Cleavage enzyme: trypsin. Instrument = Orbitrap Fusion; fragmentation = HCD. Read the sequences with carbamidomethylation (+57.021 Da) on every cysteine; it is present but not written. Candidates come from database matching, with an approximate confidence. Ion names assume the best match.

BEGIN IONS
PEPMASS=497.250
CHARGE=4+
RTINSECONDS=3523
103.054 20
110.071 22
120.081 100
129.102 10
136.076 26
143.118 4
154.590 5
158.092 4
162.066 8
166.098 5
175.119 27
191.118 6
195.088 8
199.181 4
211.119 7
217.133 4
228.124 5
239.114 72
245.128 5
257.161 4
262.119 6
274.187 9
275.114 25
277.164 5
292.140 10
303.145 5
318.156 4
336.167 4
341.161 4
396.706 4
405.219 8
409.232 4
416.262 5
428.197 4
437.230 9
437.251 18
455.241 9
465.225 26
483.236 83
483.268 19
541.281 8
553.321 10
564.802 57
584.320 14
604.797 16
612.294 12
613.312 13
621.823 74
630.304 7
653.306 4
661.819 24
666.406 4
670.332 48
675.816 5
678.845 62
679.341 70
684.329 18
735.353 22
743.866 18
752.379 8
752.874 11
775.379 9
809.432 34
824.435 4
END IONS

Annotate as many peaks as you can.
y1+: 175.12
y2+: 274.19
y3+: 437.25
y4+: 584.32
y6+: 809.43
y6++: 405.22
y7++: 483.27
y8++: 564.80
y9++: 621.82
y10++: 678.85
y11++: 752.38
b2+: 239.11
b3+: 336.17
b4+: 483.24
b5+: 630.30
b12++: 775.38
y1-NH3+: 158.09
y2-NH3+: 257.16
y6-NH3++: 396.71
y9-NH3++: 613.31
y10-NH3++: 670.33
y11-NH3++: 743.87
b3-H2O+: 318.16
b4-H2O+: 465.23
b5-H2O+: 612.29
a2+: 211.12
a4+: 455.24
int PF-CO: 217.13
int PF: 245.13
int FN: 262.12
imm. H: 110.07
imm. F: 120.08
imm. Y: 136.08
y10++ isotope: 679.34
y11++ isotope: 752.87

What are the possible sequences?
HTPFFNNYRPQFYVR - 99%

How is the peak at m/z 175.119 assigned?
m/z 175.119 is assigned as y1+, that is, the last residue (R), charge 1+.

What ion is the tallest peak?
Ion imm. F is the peak at m/z 120.081: the immonium ion of phenylalanine.

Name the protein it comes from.
Elongation factor Tu (tuf, A0AA86DX87, Sulfurospirillum multivorans), residues 325 to 339.

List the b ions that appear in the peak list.
b2, b3, b4, b5 and b12.